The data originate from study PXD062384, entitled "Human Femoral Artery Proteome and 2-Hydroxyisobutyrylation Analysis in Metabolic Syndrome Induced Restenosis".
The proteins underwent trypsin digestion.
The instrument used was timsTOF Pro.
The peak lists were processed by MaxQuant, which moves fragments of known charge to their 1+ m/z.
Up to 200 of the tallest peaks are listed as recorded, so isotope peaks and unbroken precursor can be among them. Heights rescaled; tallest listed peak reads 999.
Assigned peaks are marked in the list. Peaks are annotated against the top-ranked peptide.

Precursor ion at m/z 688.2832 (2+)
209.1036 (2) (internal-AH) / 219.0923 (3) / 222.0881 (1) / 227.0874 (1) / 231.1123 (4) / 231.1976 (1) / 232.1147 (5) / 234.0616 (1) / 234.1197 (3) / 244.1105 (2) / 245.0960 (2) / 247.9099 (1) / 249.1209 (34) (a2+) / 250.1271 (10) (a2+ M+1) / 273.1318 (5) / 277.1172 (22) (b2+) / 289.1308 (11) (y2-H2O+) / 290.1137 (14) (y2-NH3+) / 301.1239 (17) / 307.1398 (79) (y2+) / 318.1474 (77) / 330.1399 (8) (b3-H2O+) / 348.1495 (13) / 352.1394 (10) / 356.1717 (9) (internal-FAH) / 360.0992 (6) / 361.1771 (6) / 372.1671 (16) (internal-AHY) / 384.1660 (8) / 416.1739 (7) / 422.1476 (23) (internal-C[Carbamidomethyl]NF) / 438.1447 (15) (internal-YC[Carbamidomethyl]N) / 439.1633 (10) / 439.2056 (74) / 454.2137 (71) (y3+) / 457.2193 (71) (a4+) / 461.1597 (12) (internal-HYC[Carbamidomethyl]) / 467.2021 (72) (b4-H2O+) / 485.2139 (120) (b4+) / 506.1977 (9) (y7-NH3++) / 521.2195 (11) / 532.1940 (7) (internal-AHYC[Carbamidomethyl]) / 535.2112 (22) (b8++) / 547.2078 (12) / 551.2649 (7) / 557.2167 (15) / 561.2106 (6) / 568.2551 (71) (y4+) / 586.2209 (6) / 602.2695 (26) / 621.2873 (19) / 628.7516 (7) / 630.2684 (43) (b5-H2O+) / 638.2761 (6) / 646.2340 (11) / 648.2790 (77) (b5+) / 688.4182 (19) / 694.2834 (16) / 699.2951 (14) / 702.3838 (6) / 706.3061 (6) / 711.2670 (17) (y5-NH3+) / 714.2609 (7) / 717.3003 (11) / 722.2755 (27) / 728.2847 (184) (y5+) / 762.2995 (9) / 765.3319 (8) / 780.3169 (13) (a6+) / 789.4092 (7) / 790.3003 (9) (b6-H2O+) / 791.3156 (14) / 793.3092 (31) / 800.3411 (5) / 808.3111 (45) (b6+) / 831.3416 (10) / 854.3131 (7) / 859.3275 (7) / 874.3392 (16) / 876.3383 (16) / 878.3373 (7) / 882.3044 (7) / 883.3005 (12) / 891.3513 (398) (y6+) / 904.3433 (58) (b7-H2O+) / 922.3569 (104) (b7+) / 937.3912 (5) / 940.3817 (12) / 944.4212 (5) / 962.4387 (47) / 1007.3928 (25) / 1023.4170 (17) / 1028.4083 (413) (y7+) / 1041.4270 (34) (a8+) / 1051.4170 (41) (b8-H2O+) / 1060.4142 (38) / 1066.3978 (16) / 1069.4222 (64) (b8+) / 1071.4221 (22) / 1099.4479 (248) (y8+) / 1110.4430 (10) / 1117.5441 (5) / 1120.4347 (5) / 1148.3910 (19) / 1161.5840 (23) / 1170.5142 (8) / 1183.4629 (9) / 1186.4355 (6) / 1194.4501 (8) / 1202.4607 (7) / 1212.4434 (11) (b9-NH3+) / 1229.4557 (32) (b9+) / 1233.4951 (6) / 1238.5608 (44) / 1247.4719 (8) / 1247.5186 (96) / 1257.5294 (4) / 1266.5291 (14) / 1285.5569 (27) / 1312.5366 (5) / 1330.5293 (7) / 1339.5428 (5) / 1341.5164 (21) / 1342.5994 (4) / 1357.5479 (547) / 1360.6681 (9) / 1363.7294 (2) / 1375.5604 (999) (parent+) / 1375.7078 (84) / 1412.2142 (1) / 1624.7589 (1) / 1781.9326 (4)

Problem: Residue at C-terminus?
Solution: K (lysine).

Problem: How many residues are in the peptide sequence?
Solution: Residue count: 10.

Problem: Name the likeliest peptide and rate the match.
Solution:
1. EFAHYC[Carbamidomethyl]NFC[Carbamidomethyl]K	very high